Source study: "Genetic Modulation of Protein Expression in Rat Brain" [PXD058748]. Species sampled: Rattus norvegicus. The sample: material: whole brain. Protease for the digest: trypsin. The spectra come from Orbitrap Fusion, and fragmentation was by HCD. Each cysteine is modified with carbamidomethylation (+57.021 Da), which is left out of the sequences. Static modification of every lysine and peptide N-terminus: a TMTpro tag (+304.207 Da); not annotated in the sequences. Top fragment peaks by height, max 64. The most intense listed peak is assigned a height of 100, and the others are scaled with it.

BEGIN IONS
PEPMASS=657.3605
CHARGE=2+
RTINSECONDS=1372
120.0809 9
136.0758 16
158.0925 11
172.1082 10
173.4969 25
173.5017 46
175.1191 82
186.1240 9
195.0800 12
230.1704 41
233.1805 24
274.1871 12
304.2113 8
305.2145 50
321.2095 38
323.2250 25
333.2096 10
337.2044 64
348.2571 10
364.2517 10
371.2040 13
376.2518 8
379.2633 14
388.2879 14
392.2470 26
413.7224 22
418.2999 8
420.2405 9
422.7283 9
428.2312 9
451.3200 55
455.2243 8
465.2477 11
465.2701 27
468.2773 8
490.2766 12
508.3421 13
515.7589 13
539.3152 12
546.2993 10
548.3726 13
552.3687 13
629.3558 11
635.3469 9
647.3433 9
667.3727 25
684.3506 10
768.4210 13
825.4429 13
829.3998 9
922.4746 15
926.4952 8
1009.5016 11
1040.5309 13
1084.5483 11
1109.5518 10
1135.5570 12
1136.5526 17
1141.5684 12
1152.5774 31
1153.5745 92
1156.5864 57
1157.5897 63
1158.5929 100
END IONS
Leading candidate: SFQTGTNVR (99%)
Chemical formula: C50[13C]7H93N15[15N]2O18; Theoretical neutral mass: 1312.7060 Da; Precursor mass error: +0.3 ppm; Share of listed intensity explained: 24%; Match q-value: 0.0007; Protein match: SEC24 homolog A, COPII coat complex component (Sec24a, D3ZZA8); Precursor neutral mass: 1312.706 Da
Matched peaks:
120.0809	imm(F)
158.0925	y1-NH3
175.1191	y1
274.1871	y2
305.2145	tag ion
364.2517	a1
371.2040	y3-NH3
392.2470	b1
539.3152	b2
546.2993	y5
647.3433	y6
667.3727	b3
768.4210	b4
825.4429	b5
922.4746	y8
926.4952	b6
1040.5309	b7